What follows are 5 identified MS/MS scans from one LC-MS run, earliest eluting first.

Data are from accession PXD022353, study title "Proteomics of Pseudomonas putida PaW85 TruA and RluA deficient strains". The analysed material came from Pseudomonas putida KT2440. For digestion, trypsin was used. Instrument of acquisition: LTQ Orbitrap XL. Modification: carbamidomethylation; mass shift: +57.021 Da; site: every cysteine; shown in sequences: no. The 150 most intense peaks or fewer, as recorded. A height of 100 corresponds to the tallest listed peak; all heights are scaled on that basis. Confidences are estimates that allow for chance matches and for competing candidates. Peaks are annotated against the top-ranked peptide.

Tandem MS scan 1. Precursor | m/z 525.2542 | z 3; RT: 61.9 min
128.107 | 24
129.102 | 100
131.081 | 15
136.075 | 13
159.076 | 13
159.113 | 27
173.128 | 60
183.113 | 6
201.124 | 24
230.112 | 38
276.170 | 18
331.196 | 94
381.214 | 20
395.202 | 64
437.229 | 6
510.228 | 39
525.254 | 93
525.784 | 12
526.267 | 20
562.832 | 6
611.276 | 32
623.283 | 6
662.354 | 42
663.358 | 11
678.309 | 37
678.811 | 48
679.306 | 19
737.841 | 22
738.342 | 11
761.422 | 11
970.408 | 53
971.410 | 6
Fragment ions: {"395.202": "y3 +GYR", "510.228": "y4 +D", "611.276": "y5 +T", "970.408": "y8 +TEE", "623.283": "y10^2+ +FK", "737.841": "y12^2+ +TQ", "201.124": "b2 +VT", "678.309": "y11-18^2+", "183.113": "b2-18", "173.128": "a2", "525.254": "p^3+", "230.112": "int(TQ)", "276.170": "int(FK)", "136.075": "immonium Y", "678.811": "y11-18^2+ M+1", "738.342": "y12^2+ M+1", "971.410": "y8 M+1"}
Hits: {"VTQFKTEETDGYR": "high"}
Matched intensity: 57%
Cleavages seen: 7 of 12
Species: Pseudomonas putida
Order not shown by the fragments: F4-K5, T6-E8, G11-R13

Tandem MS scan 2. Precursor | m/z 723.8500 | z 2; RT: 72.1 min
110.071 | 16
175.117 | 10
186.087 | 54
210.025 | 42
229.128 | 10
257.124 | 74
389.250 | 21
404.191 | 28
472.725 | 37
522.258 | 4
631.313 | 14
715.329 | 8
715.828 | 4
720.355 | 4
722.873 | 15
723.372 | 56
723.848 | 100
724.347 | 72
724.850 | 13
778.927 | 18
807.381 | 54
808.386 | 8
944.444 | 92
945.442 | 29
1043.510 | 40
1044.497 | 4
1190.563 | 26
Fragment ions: {"175.117": "y1 +R", "389.250": "y3 +TL", "720.355": "y6 +SED", "807.381": "y7 +S", "944.444": "y8 +H", "472.725": "y8^2+", "1043.510": "y9 +V", "522.258": "y9^2+", "1190.563": "y10 +F", "631.313": "y11^2+ +A", "186.087": "b2 +NA", "257.124": "b3 +A", "404.191": "b4 +F", "229.128": "a3", "715.329": "p-17^2+", "723.848": "p^2+", "110.071": "immonium H", "715.828": "p-17^2+ M+1", "724.347": "p^2+ M+1", "724.850": "p^2+ M+2", "808.386": "y7 M+1", "945.442": "y8 M+1"}
Hits: {"NAAFVHSSEDTLR": "high"}
Matched intensity: 84%
Cleavages seen: 8 of 12
Species: Pseudomonas putida
Order not shown by the fragments: N1-A2, S8-D10, T11-L12

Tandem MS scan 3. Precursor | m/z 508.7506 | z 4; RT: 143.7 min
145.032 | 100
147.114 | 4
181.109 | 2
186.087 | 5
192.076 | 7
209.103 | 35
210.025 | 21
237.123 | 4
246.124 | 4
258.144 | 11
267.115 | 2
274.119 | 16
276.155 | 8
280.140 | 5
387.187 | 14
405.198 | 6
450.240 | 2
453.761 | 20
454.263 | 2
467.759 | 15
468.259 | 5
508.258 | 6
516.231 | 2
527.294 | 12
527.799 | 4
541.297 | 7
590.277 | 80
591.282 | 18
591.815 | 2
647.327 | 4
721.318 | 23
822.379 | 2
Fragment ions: {"147.114": "y1 +K", "276.155": "y2 +E", "405.198": "y3 +E", "590.277": "y5 +GQ", "721.318": "y6 +M", "209.103": "b2 +AH", "280.140": "b3 +A", "467.759": "b9^2+", "541.297": "b10^2+ +F", "258.144": "y2-18", "387.187": "y3-18", "516.231": "y4-17", "647.327": "b12-18^2+", "181.109": "a2", "186.087": "int(GQ)", "468.259": "b9^2+ M+1", "591.282": "y5 M+1"}
Hits: {"AHAGKLENIFETMGQEEK": "high"}
Matched intensity: 55%
Cleavages seen: 9 of 17
Species: Pseudomonas putida
Order not shown by the fragments: A1-H2, G4-I9, E11-T12, G14-Q15

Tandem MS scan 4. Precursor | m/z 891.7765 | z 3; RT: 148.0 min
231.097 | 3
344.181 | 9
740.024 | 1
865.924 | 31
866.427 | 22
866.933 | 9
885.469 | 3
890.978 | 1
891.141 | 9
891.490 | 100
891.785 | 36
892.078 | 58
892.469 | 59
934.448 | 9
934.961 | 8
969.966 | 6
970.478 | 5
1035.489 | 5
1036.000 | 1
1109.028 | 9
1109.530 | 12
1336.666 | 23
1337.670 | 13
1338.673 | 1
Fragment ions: {"865.924": "y15^2+", "934.448": "y16^2+ +H", "969.966": "y17^2+ +A", "1035.489": "y18^2+ +M", "1109.028": "y19^2+ +F", "231.097": "b2 +TE", "344.181": "b3 +L", "1336.666": "b12", "866.427": "y15^2+ M+1", "866.933": "y15^2+ M+2", "1036.000": "y18^2+ M+1", "1109.530": "y19^2+ M+1", "1337.670": "b12 M+1", "1338.673": "b12 M+2"}
Hits: {"TELIFMAHPQAPDVATQEAEYRR": "fairly high"}
Matched intensity: 35%
Cleavages seen: 8 of 22
Species: Pseudomonas putida
Order not shown by the fragments: T1-E2, P9-P12, D13-R23

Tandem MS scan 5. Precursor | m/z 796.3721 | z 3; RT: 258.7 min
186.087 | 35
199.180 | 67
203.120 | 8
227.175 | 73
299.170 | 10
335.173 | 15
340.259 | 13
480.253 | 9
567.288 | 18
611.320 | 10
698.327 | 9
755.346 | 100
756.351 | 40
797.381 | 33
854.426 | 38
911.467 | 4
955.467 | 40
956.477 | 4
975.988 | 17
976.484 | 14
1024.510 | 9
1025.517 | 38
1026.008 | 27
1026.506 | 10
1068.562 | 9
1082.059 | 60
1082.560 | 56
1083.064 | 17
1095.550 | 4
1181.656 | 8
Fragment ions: {"480.253": "y4", "567.288": "y5 +S", "698.327": "y6 +M", "755.346": "y7 +G", "854.426": "y8 +V", "955.467": "y9 +T", "203.120": "a2", "756.351": "y7 M+1", "956.477": "y9 M+1"}
Hits: {"VMSAADAAGLIEDGMTVGMSGFTR": "fairly high"}
Matched intensity: 34%
Cleavages seen: 6 of 23
Species: Pseudomonas putida
Order not shown by the fragments: V1-M15, G21-R24